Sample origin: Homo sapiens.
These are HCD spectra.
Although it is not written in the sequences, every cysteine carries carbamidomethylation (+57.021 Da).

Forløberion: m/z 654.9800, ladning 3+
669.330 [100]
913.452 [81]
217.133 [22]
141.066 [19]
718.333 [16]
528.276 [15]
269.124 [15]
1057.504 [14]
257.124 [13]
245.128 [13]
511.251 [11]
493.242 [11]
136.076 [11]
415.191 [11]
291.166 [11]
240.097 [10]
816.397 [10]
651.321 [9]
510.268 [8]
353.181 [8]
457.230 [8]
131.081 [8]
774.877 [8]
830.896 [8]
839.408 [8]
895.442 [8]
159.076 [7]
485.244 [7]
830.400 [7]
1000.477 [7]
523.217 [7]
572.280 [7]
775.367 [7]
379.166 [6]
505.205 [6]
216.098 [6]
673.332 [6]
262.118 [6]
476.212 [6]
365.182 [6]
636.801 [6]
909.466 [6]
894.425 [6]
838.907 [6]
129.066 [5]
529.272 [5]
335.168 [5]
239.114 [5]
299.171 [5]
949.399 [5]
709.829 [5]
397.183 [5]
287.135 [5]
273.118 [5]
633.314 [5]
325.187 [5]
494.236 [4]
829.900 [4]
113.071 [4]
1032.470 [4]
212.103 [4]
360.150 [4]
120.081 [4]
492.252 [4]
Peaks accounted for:
y7 669.33
y9 913.45
PF-28 internal 217.13
b2-18 141.07
y14(2+) 718.33
b5 528.28
b3-18 269.12
y11 1057.50
QQ internal 257.12
PF internal 245.13
b5-17 511.25
immonium Y 136.08
b4 415.19
y3 291.17
y8 816.40
y7-18 651.32
b5-18 510.27
y9(2+) 457.23
a2 131.08
y15(2+) 774.88
y16-18(2+) M+2 830.90
y16(2+) M+1 839.41
y9-18 895.44
b2 159.08
y5 485.24
y16-18(2+) M+1 830.40
y10 1000.48
y6 572.28
SQ internal 216.10
b6-18 673.33
y13(2+) 636.80
y17-17(2+) 894.43
y16(2+) 838.91
y7(2+) 335.17
b4-18 397.18
b3 287.14
SQG internal 273.12
y16-18(2+) 829.90
b10-18 1032.47
SQGS internal 360.15
immonium F 120.08
Best hit: GTQQIYSQGSPFPSGHSGK (almost certain)
Modifications: none; Formula: C85H127N25O29; Calculated monoisotopic mass: 1961.9232 Da; Mass error: -2.5 ppm; Cleavages seen: 13 of 18; From protein: Aryl hydrocarbon receptor nuclear translocator 2 (ARNT2, Q9HBZ2); Position in protein: 517-535; Stretches of unproven order: G1-T2, S7-Q8, G15-H16, S17-K19